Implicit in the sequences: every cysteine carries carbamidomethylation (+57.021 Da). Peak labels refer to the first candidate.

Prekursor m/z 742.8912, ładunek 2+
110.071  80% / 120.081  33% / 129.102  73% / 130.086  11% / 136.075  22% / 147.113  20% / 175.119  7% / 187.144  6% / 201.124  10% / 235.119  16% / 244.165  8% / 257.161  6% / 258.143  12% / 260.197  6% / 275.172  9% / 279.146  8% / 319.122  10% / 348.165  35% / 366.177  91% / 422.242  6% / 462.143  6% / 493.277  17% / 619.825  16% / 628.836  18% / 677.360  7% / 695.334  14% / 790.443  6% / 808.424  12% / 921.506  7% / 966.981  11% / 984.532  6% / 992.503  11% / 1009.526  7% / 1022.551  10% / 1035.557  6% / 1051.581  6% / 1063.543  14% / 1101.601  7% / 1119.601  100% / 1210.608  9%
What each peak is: 147.113 is y1 +K | 275.172 is y2 +Q | 422.242 is y3 +F | 493.277 is y4 +A | 695.334 is y6 +SD | 348.165 is y6²⁺ | 808.424 is y7 +I | 921.506 is y8 +L | 1022.551 is y9 +T | 1119.601 is y10 +P | 628.836 is y11²⁺ +H | 366.177 is b3 +DIH | 677.360 is b6 +PTL | 790.443 is b7 +I | 992.503 is b9 +SD | 1063.543 is b10 +A | 1210.608 is b11 +F | 129.102 is y1-H2O | 130.086 is y1-NH3 | 257.161 is y2-H2O | 258.143 is y2-NH3 | 1101.601 is y10-H2O | 619.825 is y11-H2O²⁺ | 201.124 is a2 | 235.119 is internal HP | 110.071 is imm. H | 120.081 is imm. F
Best candidate: DIHPTLISDAFQK [very high]
Mods: none
Molecular formula: C67H105N17O21
Calculated monoisotopic mass: 1483.7671 Da
Precursor mass error: +0.5 ppm
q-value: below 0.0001
Species: Nasonia vitripennis
Order not fixed by the main ion series: D1-I2, S8-D9

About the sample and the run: The specimen is from Nasonia vitripennis. Digestion protease: trypsin. The measurements were made on Q Exactive HF.